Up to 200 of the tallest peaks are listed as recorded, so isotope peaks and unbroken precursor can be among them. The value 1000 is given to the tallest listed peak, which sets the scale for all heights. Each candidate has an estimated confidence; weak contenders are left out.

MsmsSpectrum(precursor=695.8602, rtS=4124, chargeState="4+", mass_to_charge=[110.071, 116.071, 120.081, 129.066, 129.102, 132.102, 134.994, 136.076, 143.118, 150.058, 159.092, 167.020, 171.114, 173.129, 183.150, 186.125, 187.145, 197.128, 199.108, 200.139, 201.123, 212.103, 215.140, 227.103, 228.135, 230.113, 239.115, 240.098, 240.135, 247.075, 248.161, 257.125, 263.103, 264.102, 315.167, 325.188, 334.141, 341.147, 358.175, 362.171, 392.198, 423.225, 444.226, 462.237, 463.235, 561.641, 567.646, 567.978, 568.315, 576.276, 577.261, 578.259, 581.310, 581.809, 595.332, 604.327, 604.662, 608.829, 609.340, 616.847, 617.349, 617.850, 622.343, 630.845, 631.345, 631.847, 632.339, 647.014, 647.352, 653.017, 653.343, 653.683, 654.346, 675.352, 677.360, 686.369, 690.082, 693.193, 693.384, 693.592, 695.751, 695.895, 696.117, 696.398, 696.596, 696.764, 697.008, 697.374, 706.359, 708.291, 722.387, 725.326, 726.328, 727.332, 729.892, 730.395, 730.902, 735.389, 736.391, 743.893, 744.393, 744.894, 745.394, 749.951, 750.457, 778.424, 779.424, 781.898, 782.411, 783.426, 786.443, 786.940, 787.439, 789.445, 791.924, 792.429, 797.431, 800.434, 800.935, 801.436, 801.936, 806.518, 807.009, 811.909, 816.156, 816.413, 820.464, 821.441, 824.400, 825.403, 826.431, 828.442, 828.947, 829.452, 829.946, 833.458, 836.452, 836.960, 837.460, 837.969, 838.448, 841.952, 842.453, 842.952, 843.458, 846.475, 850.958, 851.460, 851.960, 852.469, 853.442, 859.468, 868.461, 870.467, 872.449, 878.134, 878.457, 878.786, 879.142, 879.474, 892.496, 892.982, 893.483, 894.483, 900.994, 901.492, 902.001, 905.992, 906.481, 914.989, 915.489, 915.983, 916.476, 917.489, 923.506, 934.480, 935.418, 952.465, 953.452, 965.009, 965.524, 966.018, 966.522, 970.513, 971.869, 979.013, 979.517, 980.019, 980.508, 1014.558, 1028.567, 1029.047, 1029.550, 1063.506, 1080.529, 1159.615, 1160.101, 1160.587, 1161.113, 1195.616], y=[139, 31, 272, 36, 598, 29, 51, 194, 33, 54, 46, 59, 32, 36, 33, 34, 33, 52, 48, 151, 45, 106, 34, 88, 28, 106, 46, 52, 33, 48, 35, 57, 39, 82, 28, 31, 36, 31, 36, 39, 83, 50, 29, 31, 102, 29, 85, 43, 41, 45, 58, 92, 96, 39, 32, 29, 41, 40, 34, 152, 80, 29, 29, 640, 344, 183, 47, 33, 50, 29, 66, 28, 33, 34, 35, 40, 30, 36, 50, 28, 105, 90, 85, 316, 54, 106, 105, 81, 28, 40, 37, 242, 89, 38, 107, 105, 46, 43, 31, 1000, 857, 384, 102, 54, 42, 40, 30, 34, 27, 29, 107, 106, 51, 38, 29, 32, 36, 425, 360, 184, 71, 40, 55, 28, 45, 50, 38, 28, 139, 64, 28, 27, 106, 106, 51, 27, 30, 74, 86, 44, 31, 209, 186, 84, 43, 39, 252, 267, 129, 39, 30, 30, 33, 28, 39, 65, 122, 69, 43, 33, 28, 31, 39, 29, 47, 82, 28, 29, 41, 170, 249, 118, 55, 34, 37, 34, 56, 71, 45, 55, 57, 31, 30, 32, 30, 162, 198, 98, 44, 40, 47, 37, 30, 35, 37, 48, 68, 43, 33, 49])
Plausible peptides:
  RGSQQYRALTVPELTQQVFDAKNM (99%)
Elemental formula: C120H194N36O38S; Share of listed intensity explained: 60%; Bond coverage: 13 of 23; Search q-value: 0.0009; Source protein: Tubulin beta chain (TUBB, P07437); Precursor neutral mass: 2779.412 Da; Order not fixed by the main ion series: R1-T10, P12-E13
What each peak is: 743.89 -> b13²⁺; 744.39 -> b13²⁺ iso1; 630.85 -> b11²⁺; 800.43 -> b14²⁺; 744.89 -> b13²⁺ iso2; 800.94 -> b14²⁺ iso1; 631.35 -> b11²⁺ iso1; 120.08 -> Imm-F; 851.46 -> b15²⁺ iso1; 850.96 -> b15²⁺; 915.49 -> b16²⁺ iso1; 725.33 -> y6; 841.95 -> b15-H2O²⁺; 979.52 -> b17²⁺ iso1; 136.08 -> Imm-Y; 842.45 -> b15-H2O²⁺ iso1; 801.44 -> b14²⁺ iso2; 631.85 -> b11²⁺ iso2; 914.99 -> b16²⁺; 979.01 -> b17²⁺; 200.14 -> internal AK; 824.40 -> y7; 851.96 -> b15²⁺ iso2; 915.98 -> b16²⁺ iso2; 230.11 -> internal TQ; 212.10 -> internal TQ-H2O; 745.39 -> b13²⁺ iso3; 463.24 -> y4; 980.02 -> b17²⁺ iso2; 581.31 -> b10²⁺; 578.26 -> y5; 726.33 -> y6 iso1; 227.10 -> internal PE; 567.65 -> b15³⁺; 842.95 -> b15-H2O²⁺ iso2; 392.20 -> y3; 264.10 -> y2; 801.94 -> b14²⁺ iso3; 952.47 -> y8; 825.40 -> y7 iso1; 257.13 -> internal QQ; 935.42 -> y8-NH3; 150.06 -> y1; 197.13 -> internal VP; 1159.62 -> b20²⁺; 199.11 -> internal PE-CO; 247.08 -> y2-NH3; 1028.57 -> b18²⁺; 201.12 -> internal TV; 567.98 -> b15³⁺ iso1; 843.46 -> b15-H2O²⁺ iso3; 735.39 -> b13-NH3²⁺; 906.48 -> b16-NH3²⁺; 568.32 -> b15³⁺ iso2; 708.29 -> y6-NH3; 581.81 -> b10²⁺ iso1; 852.47 -> b15²⁺ iso3; 362.17 -> internal VFD; 263.10 -> internal FD; 727.33 -> y6 iso2; 1080.53 -> y9; 358.18 -> internal TQQ; 334.14 -> internal FDA; 173.13 -> internal TV-CO; 1063.51 -> y9-NH3; 215.14 -> internal LT; 187.15 -> internal LT-CO; 792.43 -> b14-NH3²⁺ iso1; 970.51 -> b17-NH3²⁺; 462.24 -> internal FDAK; 905.99 -> b16-H2O²⁺; 791.92 -> b14-NH3²⁺; 653.02 -> b17³⁺; 315.17 -> internal DAK; 228.14 -> internal QV

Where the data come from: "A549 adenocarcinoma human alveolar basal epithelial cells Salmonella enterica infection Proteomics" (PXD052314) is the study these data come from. Species listed for the study: Escherichia coli and Homo sapiens. A protease was not used on the sample before the peptides were measured. The measurements used Orbitrap Exploris 480 as the mass spectrometer and HCD for fragmentation.